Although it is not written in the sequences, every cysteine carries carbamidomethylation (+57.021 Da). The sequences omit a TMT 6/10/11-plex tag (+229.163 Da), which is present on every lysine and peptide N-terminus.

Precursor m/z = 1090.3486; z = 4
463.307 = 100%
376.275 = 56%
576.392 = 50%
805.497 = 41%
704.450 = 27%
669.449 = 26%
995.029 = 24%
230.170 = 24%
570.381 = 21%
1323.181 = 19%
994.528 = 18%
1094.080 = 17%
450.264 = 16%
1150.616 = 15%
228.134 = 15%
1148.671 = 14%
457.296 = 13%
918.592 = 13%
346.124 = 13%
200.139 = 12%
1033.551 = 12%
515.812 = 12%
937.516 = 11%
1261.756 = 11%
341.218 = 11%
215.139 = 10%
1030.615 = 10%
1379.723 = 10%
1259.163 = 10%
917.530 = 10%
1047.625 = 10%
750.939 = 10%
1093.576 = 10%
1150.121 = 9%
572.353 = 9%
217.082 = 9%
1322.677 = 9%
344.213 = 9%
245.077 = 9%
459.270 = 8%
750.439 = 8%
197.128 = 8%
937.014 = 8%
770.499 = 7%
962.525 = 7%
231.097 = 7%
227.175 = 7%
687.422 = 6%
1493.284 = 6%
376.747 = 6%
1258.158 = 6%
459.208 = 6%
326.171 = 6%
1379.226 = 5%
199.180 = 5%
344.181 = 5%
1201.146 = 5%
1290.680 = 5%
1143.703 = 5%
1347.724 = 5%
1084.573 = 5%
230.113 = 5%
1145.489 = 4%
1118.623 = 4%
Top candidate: NLLVTM(ox)LIDQLCGRDPTLTDELLNILTELTQLSK
How sure: firm, 99%
Other possibilities: n/a
PTMs: oxidation on M6 | Elemental formula: C185[13C]8H331N45[15N]2O61S2 | Precursor mass error: -5.5 ppm | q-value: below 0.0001 | Source protein: Acetyl-CoA carboxylase 1 (Acaca, Q5SWU9) | Protein's organism: Mus musculus | Order not fixed by the main ion series: D9-R14, P16-T17, T19-D20, L23-I25, E28-L29
Annotated peaks: 376.275 = y1, 463.307 = y2, 576.392 = y3, 704.450 = y4, 805.497 = y5, 1047.625 = y7, 1148.671 = y8, 1261.756 = y9, 344.213 = b1, 457.296 = b2, 570.381 = b3, 669.449 = b4, 770.499 = b5, 917.530 = b6, 1030.615 = b7, 1143.703 = b8, 937.014 = b14^2+, 994.528 = b15^2+, 1093.576 = b17^2+, 1150.121 = b18^2+, 1258.158 = b20^2+, 1322.677 = b21^2+, 1379.226 = b22^2+, 687.422 = y4-NH3, 1084.573 = b17-H2O^2+, 197.128 = internal TL-H2O, 199.180 = internal LL-CO, 200.139 = internal LN-CO, 215.139 = internal TL, 217.082 = internal TD, 227.175 = internal LL, 228.134 = internal LN, 230.113 = internal TQ, 231.097 = internal TE, 245.077 = internal DE, 326.171 = internal LTE-H2O, 341.218 = internal LLN, 344.181 = internal LTE, 346.124 = internal TDE, 459.208 = internal LTDE, 230.170 = tag ion, 937.516 = b14^2+ isotope, 995.029 = b15^2+ isotope, 1094.080 = b17^2+ isotope, 1150.616 = b18^2+ isotope, 1323.181 = b21^2+ isotope, 1379.723 = b22^2+ isotope

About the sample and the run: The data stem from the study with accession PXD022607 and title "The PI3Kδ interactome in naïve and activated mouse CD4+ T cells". Sample origin: Mus musculus. Recorded for this sample: material: CD4+ T cell blasts; extract: streptavidin affinity purification; mixed: p110δ-AviTag vs control pull-down, unstimulated vs TCR-stimulated. Proteins were cut into peptides with trypsin. These are HCD spectra acquired on Q Exactive Plus.